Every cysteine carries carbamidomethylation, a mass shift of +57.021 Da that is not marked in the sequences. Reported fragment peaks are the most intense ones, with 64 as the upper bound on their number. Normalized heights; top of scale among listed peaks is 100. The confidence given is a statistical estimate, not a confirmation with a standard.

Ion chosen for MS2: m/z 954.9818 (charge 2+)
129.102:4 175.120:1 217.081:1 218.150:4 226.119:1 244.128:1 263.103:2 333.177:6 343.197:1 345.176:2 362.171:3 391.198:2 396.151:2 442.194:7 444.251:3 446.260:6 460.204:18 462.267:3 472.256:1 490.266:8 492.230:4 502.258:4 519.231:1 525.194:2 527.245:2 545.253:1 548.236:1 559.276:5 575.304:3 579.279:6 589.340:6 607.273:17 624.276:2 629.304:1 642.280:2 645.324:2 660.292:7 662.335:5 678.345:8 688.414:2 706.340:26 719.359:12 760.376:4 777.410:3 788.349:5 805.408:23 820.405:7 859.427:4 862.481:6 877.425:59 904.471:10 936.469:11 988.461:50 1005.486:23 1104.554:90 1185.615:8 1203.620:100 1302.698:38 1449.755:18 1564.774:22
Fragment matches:
y2 +AK 218.150
y3 +D 333.177
y4 +I 446.260
y5 +E 575.304
y6 +S 662.335
y7 +G 719.359
y8 +T 820.405
y9 +G 877.425
y10 +Q 1005.486
y11 +V 1104.554
y12 +V 1203.620
y13 +V 1302.698
y14 +F 1449.755
y15 +D 1564.774
b2 +SE 217.081
b3 +K 345.176
b4 +D 460.204
b5 +F 607.273
b6 +V 706.340
b7 +V 805.408
b8 +V 904.471
y1-H2O 129.102
y10-NH3 988.461
y12-H2O 1185.615
b4-H2O 442.194
a5 579.279
a6 678.345
a7 777.410
int(KD) 244.128
int(DF) 263.103
int(DFV) 362.171
int(KDF) 391.198
int(KDFV) 490.266
Candidates:
* SEKDFVVVQGTGSEIDAK - near certain
Mods: none; Formula: C82H133N21O31; Monoisotopic mass: 1907.9476 Da; Precursor error: +0.7 ppm; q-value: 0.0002

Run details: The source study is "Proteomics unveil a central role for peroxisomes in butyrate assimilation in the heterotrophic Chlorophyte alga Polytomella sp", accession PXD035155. The specimen is from Polytomella sp. SAG 198.80. Recorded for this sample: strain: SAG 198.80; material: cells; medium: HBP medium with butyrate (1 gC/L); time: exponential growth phase. Enzymatic digestion was performed using trypsin. Note that the instrument was Q Exactive HF.